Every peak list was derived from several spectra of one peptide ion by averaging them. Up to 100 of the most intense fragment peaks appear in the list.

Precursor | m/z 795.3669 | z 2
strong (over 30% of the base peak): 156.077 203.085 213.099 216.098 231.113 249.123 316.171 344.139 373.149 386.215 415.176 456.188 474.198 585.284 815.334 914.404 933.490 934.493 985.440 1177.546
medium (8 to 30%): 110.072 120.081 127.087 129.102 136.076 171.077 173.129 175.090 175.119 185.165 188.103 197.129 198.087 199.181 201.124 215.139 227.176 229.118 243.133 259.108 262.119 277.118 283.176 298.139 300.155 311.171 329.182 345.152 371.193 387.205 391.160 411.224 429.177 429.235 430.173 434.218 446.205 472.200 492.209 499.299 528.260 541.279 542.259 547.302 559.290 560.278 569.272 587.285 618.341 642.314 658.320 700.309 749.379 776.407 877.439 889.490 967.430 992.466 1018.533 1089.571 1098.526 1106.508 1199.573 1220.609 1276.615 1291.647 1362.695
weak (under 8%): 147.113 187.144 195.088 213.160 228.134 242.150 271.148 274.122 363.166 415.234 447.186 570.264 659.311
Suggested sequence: EFNTIAVDDGIAMGH (99%)
Calculated mass: 1588.7192 Da
Share of listed intensity explained: 52%
Protein: Dihydroxy-acid dehydratase (ilvD, P05791)
Residues: 73-87
Species: Escherichia coli
Residues the ladder does not order: E1-F2
Annotated peaks: 156.077 y1 | 213.099 y2 | 344.139 y3 | 415.176 y4 | 528.260 y5 | 585.284 y6 | 700.309 y7 | 815.334 y8 | 914.404 y9 | 985.440 y10 | 1098.526 y11 | 1199.573 y12 | 277.118 b2 | 391.160 b3 | 492.209 b4 | 195.088 y2-H2O | 967.430 y10-H2O | 259.108 b2-H2O | 373.149 b3-H2O | 474.198 b4-H2O | 587.285 b5-H2O | 658.320 b6-H2O | 249.123 a2 | 363.166 a3 | 175.090 int AM-CO | 187.144 int TI-CO | 188.103 int NT-CO | 197.129 int TI-H2O | 198.087 int NT-H2O | 203.085 int AM | 215.139 int TI | 216.098 int NT | 242.150 int GIA | 262.119 int FN | 311.171 int NTI-H2O | 316.171 int IAM | 329.182 int NTI | 110.072 immonium H | 120.081 immonium F

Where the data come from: The biological material was derived from Escherichia coli. Peptide fragmentation: HCD.